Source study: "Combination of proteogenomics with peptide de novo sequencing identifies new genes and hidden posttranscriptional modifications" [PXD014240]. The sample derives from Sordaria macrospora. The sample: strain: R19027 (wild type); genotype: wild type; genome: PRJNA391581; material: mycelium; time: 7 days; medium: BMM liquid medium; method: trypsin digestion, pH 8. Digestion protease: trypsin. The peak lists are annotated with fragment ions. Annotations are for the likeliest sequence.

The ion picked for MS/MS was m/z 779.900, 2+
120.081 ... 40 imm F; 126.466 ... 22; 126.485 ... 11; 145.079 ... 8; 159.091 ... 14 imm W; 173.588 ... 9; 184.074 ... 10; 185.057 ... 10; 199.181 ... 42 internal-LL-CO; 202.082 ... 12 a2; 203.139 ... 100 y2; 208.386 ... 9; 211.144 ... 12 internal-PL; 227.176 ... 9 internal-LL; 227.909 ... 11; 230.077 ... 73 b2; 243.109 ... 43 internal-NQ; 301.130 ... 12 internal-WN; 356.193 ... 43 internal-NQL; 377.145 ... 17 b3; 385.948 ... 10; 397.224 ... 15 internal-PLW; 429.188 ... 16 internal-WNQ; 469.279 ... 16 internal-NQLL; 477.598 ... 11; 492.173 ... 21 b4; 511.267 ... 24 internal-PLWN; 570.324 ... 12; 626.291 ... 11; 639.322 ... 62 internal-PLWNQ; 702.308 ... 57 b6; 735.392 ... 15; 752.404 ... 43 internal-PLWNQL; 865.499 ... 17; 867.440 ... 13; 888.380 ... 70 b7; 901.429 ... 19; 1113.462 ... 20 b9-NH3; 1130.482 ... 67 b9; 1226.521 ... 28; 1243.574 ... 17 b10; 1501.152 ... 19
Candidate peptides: {"NDFDPLWNQLLIA": 0.99}
Molecular formula: C73H107N17O21
Monoisotopic mass: 1557.7827 Da
Matched intensity: 78%
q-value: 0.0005
Organism: Sordaria macrospora
Observed mass: 1557.785 Da
Peptide ends: one end was not made by the enzyme
Residues whose order the peaks leave open: N1-D2, P5-L6, N8-Q9, I12-A13